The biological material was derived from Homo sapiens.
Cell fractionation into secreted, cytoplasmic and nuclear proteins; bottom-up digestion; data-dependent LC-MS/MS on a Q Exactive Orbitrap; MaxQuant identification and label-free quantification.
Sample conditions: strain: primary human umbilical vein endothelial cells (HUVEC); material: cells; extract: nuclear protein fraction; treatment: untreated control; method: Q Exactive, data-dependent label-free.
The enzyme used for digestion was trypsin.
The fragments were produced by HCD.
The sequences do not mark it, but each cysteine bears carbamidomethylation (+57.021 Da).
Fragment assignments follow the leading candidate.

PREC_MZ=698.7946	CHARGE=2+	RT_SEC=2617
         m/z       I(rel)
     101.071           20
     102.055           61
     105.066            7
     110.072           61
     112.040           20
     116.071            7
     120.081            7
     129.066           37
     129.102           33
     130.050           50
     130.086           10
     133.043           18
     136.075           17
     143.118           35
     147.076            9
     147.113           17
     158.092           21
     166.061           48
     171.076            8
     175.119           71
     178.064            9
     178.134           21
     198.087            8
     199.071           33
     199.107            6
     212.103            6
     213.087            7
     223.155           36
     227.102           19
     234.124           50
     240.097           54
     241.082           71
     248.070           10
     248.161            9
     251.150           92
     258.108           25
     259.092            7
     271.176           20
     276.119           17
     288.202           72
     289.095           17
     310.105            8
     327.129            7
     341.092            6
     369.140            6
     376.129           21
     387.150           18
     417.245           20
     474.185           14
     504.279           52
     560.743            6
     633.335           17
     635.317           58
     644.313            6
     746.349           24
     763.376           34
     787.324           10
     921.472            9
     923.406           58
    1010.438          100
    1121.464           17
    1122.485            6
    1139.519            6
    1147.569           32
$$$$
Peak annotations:
y1 +R 175.119
y2 +L 288.202
y3 +E 417.245
y4 +S 504.279
y5 +M 635.317
y6 +Q 763.376
y7 +C 923.406
y8 +S 1010.438
b1 +[Acetyl]-S 130.050
b2 +E 259.092
b3 +Q 387.150
b4 +S 474.185
y1-NH3 158.092
y2-NH3 271.176
y6-NH3 746.349
y9-NH3 1121.464
y9-H2O^2 560.743
b2-H2O 241.082
b3-H2O 369.140
a1 102.055
EQ-H2O internal 240.097
SC internal 248.070
EQ internal 258.108
CQ internal 289.095
QSC internal 376.129
Imm-Q 101.071
Imm-C(cam) 133.043
Peptide matches:
1. [Acetyl]-SEQSCQMSELR - high, 99%
Calculated monoisotopic mass: 1395.5759 Da
Precursor mass error: -0.9 ppm
From protein: GTPase IMAP family member 8 (GIMAP8, Q8ND71)
Species: Homo sapiens